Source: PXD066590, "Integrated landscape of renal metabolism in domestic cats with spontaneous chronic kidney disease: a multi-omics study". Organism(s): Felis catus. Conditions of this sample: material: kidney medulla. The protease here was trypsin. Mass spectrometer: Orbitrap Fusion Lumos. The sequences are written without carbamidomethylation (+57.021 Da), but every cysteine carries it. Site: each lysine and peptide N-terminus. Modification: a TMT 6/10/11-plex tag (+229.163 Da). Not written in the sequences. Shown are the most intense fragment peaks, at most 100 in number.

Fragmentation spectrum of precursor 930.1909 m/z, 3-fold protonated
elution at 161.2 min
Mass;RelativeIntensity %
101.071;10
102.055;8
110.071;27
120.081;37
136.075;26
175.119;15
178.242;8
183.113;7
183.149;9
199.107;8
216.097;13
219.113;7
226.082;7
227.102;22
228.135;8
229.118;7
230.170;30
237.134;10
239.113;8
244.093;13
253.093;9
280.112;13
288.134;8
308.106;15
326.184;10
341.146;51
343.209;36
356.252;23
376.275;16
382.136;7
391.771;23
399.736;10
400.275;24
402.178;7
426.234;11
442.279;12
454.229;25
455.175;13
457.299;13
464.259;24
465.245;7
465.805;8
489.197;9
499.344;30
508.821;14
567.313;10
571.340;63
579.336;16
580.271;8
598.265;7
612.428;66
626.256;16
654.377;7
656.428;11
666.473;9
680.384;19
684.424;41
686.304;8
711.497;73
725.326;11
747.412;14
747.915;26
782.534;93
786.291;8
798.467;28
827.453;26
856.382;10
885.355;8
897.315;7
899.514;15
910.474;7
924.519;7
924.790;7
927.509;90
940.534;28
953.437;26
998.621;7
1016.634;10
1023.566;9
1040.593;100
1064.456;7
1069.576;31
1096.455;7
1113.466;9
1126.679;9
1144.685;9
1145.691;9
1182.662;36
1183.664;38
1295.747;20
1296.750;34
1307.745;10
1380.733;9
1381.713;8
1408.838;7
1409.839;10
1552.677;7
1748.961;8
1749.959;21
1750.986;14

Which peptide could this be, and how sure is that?
AVGNINELPENILLELFTHVPAR
Reliability: secure

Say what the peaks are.
mz,ion
102.055,imm(E)
110.071,imm(H)
120.081,imm(F)
175.119,y1
230.170,cleaved tag
326.184,y3-NH3
341.146,internal-PEN
343.209,y3
400.275,b2
442.279,y4
454.229,internal-NELP
457.299,b3
567.313,internal-PENIL
571.340,b4
579.336,y5
656.428,a5
680.384,y6
684.424,b5
798.467,b6
827.453,y7
899.514,a7
924.519,precursor-NH3+++
927.509,b7
940.534,y8
1023.566,b8-NH3
1040.593,b8
1069.576,y9
1182.662,y10
1183.664,y10 iso1
1295.747,y11
1380.733,b11
1408.838,y12
1409.839,y12 iso1
1748.961,y15